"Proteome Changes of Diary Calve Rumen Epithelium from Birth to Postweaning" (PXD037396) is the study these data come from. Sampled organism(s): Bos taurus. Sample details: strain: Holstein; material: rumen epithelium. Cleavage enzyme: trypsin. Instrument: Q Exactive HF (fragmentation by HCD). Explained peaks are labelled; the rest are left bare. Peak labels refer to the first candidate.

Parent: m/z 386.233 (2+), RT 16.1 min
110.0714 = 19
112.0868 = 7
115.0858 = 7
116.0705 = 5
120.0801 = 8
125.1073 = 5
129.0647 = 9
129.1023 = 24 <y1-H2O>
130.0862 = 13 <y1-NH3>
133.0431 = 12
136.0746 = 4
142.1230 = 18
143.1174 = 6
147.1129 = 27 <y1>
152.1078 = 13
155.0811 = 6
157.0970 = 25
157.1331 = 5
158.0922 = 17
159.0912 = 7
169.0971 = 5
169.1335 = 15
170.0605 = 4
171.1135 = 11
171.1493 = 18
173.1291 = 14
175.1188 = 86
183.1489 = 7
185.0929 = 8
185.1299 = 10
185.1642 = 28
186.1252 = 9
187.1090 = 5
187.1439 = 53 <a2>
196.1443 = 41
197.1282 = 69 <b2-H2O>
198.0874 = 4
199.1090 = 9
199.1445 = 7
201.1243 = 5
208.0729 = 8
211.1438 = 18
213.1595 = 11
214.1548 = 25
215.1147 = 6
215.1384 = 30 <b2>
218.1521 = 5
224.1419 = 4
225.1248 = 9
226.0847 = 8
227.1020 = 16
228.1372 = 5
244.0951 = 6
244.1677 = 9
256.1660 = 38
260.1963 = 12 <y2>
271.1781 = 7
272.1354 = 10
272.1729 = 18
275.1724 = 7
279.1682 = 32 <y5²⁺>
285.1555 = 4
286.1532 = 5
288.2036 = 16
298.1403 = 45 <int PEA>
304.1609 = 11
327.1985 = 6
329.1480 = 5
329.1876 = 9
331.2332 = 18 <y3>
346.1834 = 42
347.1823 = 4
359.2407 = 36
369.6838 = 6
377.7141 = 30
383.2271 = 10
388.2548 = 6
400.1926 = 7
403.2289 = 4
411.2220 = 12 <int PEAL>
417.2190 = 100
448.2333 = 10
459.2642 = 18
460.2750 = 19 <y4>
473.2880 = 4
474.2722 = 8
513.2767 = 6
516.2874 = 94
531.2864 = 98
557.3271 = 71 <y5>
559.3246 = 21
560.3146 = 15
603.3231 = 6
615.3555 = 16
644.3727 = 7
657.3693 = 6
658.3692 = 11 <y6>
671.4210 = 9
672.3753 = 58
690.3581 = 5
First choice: LTPEALK [high]
Modifications: none
Elemental formula: C35H62N8O11
Share of listed intensity explained: 24%
Bond coverage: 6 of 6
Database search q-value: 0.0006
Organism: Bos taurus
Measured neutral mass: 770.451 Da